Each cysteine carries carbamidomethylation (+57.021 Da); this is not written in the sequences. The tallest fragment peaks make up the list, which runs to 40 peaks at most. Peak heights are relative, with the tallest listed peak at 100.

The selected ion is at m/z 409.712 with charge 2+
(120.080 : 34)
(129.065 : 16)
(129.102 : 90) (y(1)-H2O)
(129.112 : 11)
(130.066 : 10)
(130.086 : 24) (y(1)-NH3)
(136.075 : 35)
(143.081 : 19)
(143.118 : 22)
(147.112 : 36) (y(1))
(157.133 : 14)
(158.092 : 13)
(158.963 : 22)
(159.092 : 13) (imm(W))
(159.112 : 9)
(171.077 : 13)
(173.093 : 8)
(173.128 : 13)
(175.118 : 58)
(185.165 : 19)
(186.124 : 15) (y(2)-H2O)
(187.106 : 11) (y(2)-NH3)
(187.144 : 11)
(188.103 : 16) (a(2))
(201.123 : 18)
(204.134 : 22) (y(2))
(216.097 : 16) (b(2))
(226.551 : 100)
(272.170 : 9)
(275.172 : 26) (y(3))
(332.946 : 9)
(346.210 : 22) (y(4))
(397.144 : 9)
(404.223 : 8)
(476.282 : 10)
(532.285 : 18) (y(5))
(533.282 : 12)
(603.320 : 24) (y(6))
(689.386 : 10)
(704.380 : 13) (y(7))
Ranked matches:
* NTAWAAGK	99%
Modified residues: none
Formula: C36H55N11O11
Calculated mass: 817.4083 Da
Order taken from the database: none

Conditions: Conditions of this sample: material: tomb wall material. For digestion, trypsin was used. The fragmentation method was HCD, and the measurements were made on Orbitrap Exploris 480.